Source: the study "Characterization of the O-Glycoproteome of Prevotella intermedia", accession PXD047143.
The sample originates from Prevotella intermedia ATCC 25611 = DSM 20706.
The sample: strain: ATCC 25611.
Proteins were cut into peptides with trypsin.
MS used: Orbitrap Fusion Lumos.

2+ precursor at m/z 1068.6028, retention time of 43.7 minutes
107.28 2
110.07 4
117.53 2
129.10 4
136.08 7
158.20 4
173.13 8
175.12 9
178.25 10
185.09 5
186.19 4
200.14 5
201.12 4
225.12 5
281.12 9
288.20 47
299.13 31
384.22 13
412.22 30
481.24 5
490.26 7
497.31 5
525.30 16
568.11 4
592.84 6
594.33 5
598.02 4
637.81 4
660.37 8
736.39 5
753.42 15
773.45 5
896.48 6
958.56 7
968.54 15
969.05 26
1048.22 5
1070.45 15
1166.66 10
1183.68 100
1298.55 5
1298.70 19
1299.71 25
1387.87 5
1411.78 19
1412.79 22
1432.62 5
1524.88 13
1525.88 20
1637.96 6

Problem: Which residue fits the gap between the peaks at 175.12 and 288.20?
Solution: The peaks are 113.08 apart, matching leucine or isoleucine (L/I) with residue mass 113.08.

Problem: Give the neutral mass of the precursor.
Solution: The calculation (m/z − 1.00728) × 2 returns 2135.191 Da.

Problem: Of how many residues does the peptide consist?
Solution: Residue count: 20.

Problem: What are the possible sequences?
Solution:
* SIPSNILLDPQGKIVASDLR: near certain

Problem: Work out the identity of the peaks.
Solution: a_2 = 173.13, y_1 = 175.12, internal PS = 185.09, b_2 = 201.12, internal PSN-H2O = 281.12, y_2 = 288.20, internal PSN = 299.13, internal IPSN = 412.22, b_5-H2O = 481.24, y_4 = 490.26, internal PSNIL = 525.30, b_6-H2O = 594.33, y_6 = 660.37, y_7 = 773.45, y_9 = 958.56, y_18 2+ = 968.54, y_18 2+ iso1 = 969.05, y_11-NH3 = 1166.66, y_11 = 1183.68, y_12 = 1298.70, y_12 iso1 = 1299.71, y_13 = 1411.78, y_13 iso1 = 1412.79, y_14 = 1524.88, y_14 iso1 = 1525.88, y_15 = 1637.96

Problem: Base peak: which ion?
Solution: The annotation at m/z 1183.68 is y_11, which stands for the last 11 residues (PQGKIVASDLR), charge 1+.

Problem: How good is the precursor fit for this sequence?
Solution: We calculate m/z 1068.6048, so the error is -1.9 ppm.

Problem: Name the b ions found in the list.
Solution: b2.

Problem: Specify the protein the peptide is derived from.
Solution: Thioredoxin (CTM62_03315, A0A2D3L5P3), residues 248 to 267; number of other genes with the same peptide: 12.